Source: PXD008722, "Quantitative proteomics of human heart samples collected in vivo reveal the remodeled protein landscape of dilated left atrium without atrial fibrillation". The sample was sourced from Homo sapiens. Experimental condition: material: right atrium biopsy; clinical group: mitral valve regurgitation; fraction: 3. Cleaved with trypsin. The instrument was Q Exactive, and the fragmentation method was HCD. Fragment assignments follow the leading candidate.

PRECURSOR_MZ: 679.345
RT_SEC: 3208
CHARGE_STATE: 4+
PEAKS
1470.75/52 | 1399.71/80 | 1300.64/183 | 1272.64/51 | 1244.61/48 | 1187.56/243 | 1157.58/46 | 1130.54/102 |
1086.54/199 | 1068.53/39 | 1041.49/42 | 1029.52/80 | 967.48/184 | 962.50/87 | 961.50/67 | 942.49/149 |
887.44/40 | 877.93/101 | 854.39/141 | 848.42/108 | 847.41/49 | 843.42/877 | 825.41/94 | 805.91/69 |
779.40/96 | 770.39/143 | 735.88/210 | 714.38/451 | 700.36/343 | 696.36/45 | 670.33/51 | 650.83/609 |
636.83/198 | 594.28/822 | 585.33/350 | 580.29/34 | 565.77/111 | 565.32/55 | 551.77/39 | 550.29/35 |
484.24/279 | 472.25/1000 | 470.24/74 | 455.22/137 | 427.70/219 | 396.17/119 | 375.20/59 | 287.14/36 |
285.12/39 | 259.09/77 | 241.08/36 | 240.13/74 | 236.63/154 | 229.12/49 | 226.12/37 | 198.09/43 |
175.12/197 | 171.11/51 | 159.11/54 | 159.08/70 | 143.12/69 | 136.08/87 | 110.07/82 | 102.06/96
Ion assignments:
y1 175.12
y3 375.20
y4 472.25
y4^2 236.63
y5 585.33
y6 714.38
y7 843.42
y8 942.49
y9 1029.52
y10 1086.54
y11 1157.58
y12 1244.61
b5 565.32
b7 854.39
b7^2 427.70
b8 967.48
b8^2 484.24
b9 1130.54
b9^2 565.77
b10 1187.56
b10^2 594.28
b11 1300.64
b11^2 650.83
b12 1399.71
b12^2 700.36
b13 1470.75
b13^2 735.88
b14^2 779.40
b24^3 847.41
y2-17 287.14
y4-17 455.22
y6-18 696.36
y7-18 825.41
y10-18 1068.53
b14-18^2 770.39
b15-18^2 805.91
b17-18^2 877.93
a11 1272.64
int(GI-28) 143.12
int(AS) 159.08
int(GI) 171.11
int(VE) 229.12
int(EE-18) 241.08
int(EE) 259.09
immonium E 102.06
immonium H 110.07
immonium Y 136.08
Candidate: ARHSLC(+57.02)ELYGIVASAGSVEELPAER
Certainty: 0.99
Modified residues: carbamidomethylation on C6 | Molecular formula: C116H188N34O39S | Matched intensity: 88% | Protein match: Perilipin-4 (PLIN4, Q96Q06) | Position in protein: 1305-1329 | Residues whose order the peaks leave open: A1-L5, C6-E7, A23-E24